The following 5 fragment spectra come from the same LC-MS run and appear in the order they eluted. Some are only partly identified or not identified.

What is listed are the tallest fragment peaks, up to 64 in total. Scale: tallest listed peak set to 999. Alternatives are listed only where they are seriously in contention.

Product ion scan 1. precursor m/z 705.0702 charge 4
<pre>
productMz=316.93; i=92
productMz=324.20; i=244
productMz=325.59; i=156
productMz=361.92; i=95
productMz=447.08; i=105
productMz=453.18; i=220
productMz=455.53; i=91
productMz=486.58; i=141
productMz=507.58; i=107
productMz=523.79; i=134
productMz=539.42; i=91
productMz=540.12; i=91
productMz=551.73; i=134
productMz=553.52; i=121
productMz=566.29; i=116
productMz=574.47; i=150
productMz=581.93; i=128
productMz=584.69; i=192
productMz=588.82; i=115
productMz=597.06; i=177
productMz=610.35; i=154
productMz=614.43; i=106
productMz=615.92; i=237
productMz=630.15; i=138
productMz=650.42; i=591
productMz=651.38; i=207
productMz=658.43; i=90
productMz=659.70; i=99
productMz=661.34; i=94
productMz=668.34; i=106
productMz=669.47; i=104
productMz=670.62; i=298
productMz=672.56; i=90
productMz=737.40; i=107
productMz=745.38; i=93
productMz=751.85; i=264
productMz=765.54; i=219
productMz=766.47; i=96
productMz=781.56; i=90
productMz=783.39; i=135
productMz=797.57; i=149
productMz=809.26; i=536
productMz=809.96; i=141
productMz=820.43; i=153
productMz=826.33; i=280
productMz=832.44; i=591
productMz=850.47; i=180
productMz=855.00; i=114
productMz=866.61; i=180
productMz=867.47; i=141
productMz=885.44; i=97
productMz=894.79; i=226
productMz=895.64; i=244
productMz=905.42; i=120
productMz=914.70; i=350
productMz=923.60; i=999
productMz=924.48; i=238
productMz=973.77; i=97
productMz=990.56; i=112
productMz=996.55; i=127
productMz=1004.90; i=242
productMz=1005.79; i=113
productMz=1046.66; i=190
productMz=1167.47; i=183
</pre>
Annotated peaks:
y4	553.52
y5	650.42
y6	797.57
y12++	765.54
y14++	866.61
y16++	923.60
y21+++	832.44
b2	324.20
b3	453.18
b4	566.29
y16-H2O++	914.70
b6 or y13++	809.26
y9 or b20-H2O++	1167.47
y5 isotope	651.38
What it could be:
#1 YC[Carbamidomethyl]EINEYGGN[Deamidated]SFSKPC[Carbamidomethyl]IFPSKYR (confidence 90%)

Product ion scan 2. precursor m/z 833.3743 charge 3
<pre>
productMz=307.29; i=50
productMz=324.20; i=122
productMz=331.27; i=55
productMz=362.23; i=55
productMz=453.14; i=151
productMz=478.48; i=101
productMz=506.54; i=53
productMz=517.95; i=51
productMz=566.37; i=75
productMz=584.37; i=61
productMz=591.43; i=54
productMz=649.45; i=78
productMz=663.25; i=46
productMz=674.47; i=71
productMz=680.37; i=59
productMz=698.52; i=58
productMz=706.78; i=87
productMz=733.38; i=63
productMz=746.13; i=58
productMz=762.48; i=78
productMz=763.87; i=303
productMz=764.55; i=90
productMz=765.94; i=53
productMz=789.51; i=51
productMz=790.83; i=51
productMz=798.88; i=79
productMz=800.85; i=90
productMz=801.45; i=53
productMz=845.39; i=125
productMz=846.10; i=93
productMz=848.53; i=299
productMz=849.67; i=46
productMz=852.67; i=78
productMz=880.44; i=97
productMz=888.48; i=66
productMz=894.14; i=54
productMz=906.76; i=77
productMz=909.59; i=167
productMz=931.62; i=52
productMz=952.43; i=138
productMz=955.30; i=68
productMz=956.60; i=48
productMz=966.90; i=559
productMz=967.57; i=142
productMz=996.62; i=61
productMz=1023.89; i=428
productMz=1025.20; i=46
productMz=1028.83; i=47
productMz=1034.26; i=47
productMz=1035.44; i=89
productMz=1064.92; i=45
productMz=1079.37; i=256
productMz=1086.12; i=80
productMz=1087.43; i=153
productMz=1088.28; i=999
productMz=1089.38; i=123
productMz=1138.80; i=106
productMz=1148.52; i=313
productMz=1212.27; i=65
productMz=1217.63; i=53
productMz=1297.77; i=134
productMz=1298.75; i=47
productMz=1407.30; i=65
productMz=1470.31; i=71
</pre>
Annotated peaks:
y3	331.27
y4	478.48
y5	591.43
y7	848.53
y11	1297.77
y11++	649.45
y12++	706.78
y14++	763.87
y15++	845.39
y17++	966.90
y18++	1023.89
y19++	1088.28
b2	324.20
b3	453.14
b4	566.37
b5	680.37
y6-H2O	733.38
y19-H2O++	1079.37
b5-NH3	663.25
y7 isotope	849.67
y11 isotope	1298.75
What it could be:
#1 YC[Carbamidomethyl]EINEYGGN[Deamidated]SFSKPC[Carbamidomethyl]IFPSK (confidence 90%)

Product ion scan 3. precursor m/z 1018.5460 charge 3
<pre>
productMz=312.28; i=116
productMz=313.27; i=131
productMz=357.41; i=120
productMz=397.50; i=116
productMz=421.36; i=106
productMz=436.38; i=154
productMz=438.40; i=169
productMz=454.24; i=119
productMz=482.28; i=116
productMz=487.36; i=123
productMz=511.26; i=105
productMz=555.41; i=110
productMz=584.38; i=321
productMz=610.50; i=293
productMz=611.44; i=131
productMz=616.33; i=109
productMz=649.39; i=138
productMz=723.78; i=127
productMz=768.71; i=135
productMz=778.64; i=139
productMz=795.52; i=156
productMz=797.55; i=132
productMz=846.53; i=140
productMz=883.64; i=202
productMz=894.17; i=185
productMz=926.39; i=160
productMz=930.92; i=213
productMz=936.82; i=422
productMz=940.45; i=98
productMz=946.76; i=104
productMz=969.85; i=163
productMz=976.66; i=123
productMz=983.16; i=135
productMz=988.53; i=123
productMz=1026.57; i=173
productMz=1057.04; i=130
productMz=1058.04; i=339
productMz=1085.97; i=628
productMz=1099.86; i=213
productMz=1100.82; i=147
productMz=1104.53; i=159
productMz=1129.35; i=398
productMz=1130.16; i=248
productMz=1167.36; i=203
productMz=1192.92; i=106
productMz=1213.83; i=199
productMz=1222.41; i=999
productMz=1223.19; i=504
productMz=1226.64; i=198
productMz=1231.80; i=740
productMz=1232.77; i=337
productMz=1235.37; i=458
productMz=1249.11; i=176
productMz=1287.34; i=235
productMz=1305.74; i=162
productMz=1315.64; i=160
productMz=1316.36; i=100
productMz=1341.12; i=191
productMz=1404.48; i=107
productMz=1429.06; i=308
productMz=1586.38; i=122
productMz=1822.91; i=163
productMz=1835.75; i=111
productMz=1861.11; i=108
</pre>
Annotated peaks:
y4	487.36
y5	584.38
y8	946.76
y10	1231.80
y12++	723.78
y18++	1057.04
y19++	1085.97
y20++	1129.35
y21++	1222.41
y25++	1429.06
b3	312.28
b5	482.28
b6	610.50
b8	883.64
b9	940.45
b22++	1235.37
b24+++	894.17
b25++	1404.48
b25+++	936.82
b26+++	969.85
y3-NH3	357.41
b15-H2O++	795.52
b6 isotope	611.44
y10 isotope	1232.77
What it could be:
#1 PVDLGKWSGPLSLQEVDERPQHPLQVK with an M+1 precursor (confidence 85%)
#2 something else (confidence 15%)

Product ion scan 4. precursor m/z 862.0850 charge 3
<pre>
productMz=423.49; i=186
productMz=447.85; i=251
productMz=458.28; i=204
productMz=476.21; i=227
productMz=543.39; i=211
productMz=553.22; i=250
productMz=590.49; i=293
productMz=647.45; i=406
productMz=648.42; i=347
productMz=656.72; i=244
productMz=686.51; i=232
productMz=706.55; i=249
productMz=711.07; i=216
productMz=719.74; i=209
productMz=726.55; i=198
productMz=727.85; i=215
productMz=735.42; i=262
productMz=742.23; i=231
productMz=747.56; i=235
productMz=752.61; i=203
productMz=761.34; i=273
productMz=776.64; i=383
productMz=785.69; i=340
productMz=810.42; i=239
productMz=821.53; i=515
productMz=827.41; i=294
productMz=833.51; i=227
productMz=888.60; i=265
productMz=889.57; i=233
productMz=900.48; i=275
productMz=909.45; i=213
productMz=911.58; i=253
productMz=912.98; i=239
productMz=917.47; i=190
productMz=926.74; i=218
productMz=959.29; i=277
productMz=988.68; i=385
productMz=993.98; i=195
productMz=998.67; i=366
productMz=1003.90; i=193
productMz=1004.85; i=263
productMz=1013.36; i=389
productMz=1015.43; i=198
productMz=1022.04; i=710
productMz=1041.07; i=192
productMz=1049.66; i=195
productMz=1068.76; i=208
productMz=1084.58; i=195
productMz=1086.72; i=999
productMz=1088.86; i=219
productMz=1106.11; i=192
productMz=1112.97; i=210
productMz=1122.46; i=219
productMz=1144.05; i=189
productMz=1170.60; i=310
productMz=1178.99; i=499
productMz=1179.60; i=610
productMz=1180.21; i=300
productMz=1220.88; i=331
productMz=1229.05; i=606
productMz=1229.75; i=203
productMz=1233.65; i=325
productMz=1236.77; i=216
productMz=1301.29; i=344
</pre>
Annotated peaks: nothing assigned
What it could be: unknown

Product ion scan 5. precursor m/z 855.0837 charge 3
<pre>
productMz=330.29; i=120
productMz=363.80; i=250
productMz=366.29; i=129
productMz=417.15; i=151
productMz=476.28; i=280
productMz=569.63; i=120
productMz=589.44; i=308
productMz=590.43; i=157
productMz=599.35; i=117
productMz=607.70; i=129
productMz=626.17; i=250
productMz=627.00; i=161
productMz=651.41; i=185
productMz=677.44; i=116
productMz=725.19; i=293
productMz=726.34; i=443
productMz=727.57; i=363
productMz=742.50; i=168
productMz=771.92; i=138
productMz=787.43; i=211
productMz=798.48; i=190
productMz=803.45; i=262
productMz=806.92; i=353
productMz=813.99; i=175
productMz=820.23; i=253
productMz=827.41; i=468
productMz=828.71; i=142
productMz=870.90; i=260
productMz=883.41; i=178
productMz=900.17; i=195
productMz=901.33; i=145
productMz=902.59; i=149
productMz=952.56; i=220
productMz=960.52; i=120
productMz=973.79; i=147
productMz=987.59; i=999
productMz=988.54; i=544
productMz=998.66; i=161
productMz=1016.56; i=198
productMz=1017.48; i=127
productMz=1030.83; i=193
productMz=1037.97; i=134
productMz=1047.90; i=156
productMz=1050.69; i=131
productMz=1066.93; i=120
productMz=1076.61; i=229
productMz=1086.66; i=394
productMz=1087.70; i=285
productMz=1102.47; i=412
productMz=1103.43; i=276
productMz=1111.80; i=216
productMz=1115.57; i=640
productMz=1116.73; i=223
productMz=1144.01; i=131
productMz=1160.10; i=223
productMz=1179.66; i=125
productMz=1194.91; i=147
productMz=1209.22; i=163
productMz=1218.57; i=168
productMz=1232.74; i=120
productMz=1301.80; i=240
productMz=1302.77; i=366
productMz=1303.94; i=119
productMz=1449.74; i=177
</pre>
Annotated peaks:
y4	476.28
y5	589.44
y6	726.34
y6++	363.80
y7	827.41
y8	987.59
y9	1086.66
y11	1301.80
y11++	651.41
y12++	725.19
b10	1016.56
b11	1115.57
b20++	1102.47
b9-H2O	883.41
b22++ or y22-H2O++	1209.22
y5 isotope	590.43
y8 isotope	988.54
b10 isotope	1017.48
y9 isotope	1087.70
b11 isotope	1116.73
What it could be:
#1 KVN[Deamidated]AEGSVDDVFSQVC[Carbamidomethyl]THLDTLK (confidence 55%)
#2 KVNAEGSVDDVFSQ[Deamidated]VC[Carbamidomethyl]THLDTLK (confidence 15%)
#3 something else (confidence 30%)
These differ only in where the modification sits.

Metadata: The sample was prepared from Sus scrofa domesticus. SDS protein extraction, SDS-PAGE (4-20%) cut into 20 bands, in-gel digestion, C18 zip-tip cleanup; nanoLC (PepMap C18 50 cm, 90 min gradient) on LTQ Orbitrap Velos, positive DDA top-20 CID. Conditions of this sample: strain: Pietrain; material: epididymal spermatozoa; health: mature fertile; fraction: gel band 14; extract: SDS extraction, SDS-PAGE in-gel tryptic digest. enzyme=trypsin. The peptide ions were fragmented by CID; the mass spectrometer was LTQ Orbitrap Velos. The fragment scans are low resolution (about ±0.5 m/z).